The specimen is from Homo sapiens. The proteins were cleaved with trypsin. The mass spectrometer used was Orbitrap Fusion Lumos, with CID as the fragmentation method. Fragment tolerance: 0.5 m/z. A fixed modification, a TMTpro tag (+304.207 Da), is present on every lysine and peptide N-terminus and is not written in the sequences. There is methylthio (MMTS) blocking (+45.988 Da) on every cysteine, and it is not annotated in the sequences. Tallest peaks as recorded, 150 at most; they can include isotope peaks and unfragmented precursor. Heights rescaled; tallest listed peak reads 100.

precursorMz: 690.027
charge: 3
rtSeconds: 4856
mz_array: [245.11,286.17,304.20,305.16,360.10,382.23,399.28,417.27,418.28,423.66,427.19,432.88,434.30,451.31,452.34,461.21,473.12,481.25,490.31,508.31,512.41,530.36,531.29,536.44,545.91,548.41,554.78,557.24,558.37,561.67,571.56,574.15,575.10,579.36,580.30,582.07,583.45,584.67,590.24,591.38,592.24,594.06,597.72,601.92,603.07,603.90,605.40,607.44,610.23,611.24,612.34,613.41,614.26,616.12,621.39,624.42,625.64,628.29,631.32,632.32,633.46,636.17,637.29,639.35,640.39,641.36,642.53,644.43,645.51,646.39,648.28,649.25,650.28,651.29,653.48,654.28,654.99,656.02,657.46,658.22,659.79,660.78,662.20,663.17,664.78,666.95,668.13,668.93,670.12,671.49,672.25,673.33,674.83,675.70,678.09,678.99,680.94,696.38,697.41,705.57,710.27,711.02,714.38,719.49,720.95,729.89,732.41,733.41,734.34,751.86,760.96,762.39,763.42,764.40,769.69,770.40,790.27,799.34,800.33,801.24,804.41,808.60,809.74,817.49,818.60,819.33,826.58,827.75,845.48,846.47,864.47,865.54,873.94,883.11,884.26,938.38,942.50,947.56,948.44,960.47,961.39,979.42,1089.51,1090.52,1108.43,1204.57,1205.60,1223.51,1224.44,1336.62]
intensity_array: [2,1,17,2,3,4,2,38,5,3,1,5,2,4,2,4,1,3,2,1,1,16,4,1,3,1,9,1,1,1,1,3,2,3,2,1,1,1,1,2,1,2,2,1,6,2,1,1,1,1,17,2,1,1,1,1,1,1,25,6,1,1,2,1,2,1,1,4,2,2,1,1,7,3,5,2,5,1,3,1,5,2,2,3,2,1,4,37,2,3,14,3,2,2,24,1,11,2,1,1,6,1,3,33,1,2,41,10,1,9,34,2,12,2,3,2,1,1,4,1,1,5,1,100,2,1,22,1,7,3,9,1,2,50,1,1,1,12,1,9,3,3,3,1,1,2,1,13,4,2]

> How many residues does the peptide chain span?
Length: 15 residues.

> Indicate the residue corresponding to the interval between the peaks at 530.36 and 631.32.
The peaks are 100.96 apart, matching threonine (T) with residue mass 101.05.

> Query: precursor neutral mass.
Mass (neutral) 2067.059 Da, computed as (m/z − 1.00728) × 3.

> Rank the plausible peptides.
ESELTDEDITTILER
Probability correct: 99%
Other possibilities: none found

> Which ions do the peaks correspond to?
y(2) at 304.20; y(3)-H2O at 399.28; y(3) at 417.27; y(3) isotope at 418.28; y(4) at 530.36; y(4) isotope at 531.29; b(7)++ at 554.78; b(8)++ at 612.34; y(5) at 631.32; b(3) at 650.28; b(3) isotope at 651.29; y(11)++ at 653.48; b(9)-H2O++ at 659.79; b(9)++ at 668.93; y(6)-H2O at 714.38; b(10)++ at 719.49; y(6) at 732.41; y(6) isotope at 733.41; b(11)-H2O++ at 760.96; b(4) at 763.42; b(4) isotope at 764.40; b(12)-H2O++ at 817.49; b(12)++ at 826.58; y(7) at 845.48; b(5) at 864.47; b(5) isotope at 865.54; b(13)++ at 883.11; b(14)++ at 947.56; y(8) at 960.47; b(6) at 979.42; y(9) at 1089.51; y(9) isotope at 1090.52; b(8) at 1223.51; b(8) isotope at 1224.44